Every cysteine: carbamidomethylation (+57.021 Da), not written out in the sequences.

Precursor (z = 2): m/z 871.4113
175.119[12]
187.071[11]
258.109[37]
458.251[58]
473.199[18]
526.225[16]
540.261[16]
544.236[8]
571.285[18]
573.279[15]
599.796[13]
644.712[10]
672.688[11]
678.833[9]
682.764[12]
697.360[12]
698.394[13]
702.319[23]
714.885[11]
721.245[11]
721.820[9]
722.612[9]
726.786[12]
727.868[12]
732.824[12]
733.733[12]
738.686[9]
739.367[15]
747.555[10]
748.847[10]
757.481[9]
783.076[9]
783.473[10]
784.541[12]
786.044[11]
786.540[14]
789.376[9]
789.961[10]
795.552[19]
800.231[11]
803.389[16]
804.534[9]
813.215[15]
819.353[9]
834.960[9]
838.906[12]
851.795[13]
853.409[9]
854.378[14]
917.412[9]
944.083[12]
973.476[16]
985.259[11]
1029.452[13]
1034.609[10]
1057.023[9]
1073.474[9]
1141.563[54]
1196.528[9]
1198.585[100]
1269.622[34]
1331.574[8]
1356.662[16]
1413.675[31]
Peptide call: GEAAGSAGPATGIEDPWR, secure
Precursor mass error: +0.8 ppm
Bond coverage: 12 of 17
Protein: Chorein N-terminal domain-containing protein (TGME49_291180, S8F0C5)
Protein positions: 3029-3046
Measured neutral mass: 1740.808 Da
Stretches of unproven order: G1-E2, P9-A10, T11-I13, P16-W17
Assigned peaks: 1198.585: y11; 458.251: y3; 1141.563: y10; 258.109: b3; 1269.622: y12; 1413.675: y14; 702.319: y5; 571.285: y10²⁺; 473.199: b6; 973.476: y8; 1356.662: y13; 526.225: b7-H2O; 573.279: y4; 599.796: y11²⁺; 175.119: y1; 187.071: b2; 678.833: y13²⁺; 544.236: b7

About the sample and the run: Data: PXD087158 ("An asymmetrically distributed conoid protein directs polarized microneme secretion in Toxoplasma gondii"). Sample species: Toxoplasma gondii ME49. Sample conditions: extract: streptavidin enrichment of biotinylated proteins, in-gel tryptic digest. Enzyme: trypsin.